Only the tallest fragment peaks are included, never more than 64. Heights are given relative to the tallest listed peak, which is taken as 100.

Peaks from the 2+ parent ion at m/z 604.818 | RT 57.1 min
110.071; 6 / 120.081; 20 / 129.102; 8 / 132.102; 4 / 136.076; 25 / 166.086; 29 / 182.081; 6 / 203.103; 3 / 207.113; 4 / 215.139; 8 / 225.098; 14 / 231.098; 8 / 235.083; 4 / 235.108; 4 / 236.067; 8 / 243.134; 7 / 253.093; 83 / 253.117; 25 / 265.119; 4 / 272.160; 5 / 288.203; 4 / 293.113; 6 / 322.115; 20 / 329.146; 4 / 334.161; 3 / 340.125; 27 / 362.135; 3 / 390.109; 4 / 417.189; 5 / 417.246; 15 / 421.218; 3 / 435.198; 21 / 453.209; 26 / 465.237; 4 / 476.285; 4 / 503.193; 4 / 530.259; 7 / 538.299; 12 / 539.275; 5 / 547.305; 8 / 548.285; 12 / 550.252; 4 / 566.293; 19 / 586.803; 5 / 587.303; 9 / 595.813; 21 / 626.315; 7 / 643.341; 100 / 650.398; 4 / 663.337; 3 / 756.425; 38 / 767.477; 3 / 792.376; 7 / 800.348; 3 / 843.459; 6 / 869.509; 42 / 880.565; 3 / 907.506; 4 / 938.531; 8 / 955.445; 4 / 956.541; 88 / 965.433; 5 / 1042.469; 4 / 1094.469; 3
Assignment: DHSLIPEERL (secure, 99%)
Modified residues: none; Calculated mass: 1207.6197 Da; Explained intensity: 68%; Cleavages seen: 8 of 9; Taxon: Homo sapiens; Observed mass: 1207.621 Da
Explained peaks: 110.071 imm. H; 132.102 y1; 225.098 a2; 235.083 b2-H2O; 253.093 b2; 288.203 y2; 322.115 b3-H2O; 340.125 b3; 417.246 y3; 435.198 b4-H2O; 453.209 b4; 538.299 y9-H2O(2+); 539.275 b9(2+); 547.305 y9(2+); 548.285 b5-H2O; 566.293 b5; 595.813 precursor-H2O(2+); 626.315 y5-NH3; 643.341 y5; 756.425 y6; 869.509 y7; 938.531 y8-H2O; 956.541 y8
Likely co-fragmented peptide: IEKEYEYSF, 2+, precursor 604.28. Ions: 166.086 y1; 243.134 b2; 253.117 y2; 663.337 b5; 792.376 b6; 955.445 b7; 1042.469 b8; 1094.469 y8

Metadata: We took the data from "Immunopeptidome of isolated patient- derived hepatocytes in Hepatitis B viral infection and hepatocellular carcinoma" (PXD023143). Taxon: Homo sapiens. Experimental condition: extract: HLA-I bound peptides (immunoprecipitation). Digestion protocol: none (no protease). Instrument: Orbitrap Fusion Lumos; fragmentation: HCD.